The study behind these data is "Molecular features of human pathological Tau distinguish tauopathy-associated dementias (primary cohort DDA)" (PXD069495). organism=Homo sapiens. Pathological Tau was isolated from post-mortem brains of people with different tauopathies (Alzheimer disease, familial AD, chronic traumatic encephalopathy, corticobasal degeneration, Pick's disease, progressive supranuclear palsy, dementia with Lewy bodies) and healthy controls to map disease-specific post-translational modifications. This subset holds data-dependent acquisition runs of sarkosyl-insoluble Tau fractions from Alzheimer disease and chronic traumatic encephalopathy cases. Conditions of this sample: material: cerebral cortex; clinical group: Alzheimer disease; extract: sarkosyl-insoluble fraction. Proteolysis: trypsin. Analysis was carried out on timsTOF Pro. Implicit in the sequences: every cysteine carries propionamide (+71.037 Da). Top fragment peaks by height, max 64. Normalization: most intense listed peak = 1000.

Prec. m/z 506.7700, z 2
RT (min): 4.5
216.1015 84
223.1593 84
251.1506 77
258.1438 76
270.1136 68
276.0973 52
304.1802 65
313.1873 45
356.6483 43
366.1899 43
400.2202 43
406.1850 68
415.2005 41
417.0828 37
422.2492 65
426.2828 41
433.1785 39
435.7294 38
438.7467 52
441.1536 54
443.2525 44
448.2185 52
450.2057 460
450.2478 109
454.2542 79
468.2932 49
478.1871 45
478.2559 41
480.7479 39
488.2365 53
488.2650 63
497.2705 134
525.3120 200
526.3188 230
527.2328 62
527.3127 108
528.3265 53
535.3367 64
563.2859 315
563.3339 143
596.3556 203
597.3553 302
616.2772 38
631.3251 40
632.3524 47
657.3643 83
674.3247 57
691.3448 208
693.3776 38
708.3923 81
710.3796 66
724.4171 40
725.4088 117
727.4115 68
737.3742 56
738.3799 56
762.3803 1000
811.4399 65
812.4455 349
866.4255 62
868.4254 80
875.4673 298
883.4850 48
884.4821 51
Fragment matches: 223.1593 (a2), 251.1506 (b2), 258.1438 (y2-H2O), 304.1802 (b3-H2O), 313.1873 (internal-IAQ), 422.2492 (a4), 433.1785 (y3-NH3), 450.2057 (y3), 450.2478 (b4), 535.3367 (a5), 563.2859 (y4), 563.3339 (b5), 674.3247 (y5-NH3), 691.3448 (y5), 737.3742 (b6), 762.3803 (y6), 866.4255 (b7), 875.4673 (y7)
Best match: HIAQLCEK, probability 99%
Modifications: only the fixed ones
Molecular formula: C43H73N13O13S
Error: +8.2 ppm
Matched intensity: 47%
Bond coverage: 7 of 7
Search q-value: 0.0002
Peptide ends: one end was not made by the enzyme
Residues whose order the peaks leave open: none